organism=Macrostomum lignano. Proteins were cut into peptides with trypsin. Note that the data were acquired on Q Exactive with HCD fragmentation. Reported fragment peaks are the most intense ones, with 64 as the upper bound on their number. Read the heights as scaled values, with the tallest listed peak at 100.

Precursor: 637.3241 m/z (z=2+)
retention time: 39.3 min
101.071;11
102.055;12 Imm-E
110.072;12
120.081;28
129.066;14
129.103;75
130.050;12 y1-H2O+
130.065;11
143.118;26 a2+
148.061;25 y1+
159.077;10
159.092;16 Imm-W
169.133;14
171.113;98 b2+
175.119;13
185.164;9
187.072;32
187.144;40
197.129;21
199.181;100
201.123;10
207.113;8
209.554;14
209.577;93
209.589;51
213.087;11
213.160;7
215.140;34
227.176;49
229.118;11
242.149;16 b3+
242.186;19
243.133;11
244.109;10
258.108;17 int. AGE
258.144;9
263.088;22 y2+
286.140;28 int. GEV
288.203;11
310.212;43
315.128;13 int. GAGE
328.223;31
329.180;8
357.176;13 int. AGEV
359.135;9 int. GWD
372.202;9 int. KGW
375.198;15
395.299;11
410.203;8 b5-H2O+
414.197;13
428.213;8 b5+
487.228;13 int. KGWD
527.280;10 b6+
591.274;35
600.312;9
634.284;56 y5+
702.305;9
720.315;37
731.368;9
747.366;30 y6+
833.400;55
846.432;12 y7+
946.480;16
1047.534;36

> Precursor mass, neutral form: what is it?
Computed: 1272.634 Da. Method: (m/z − 1.00728) × 2.

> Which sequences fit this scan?
LGAGEVIKGWDE, 99%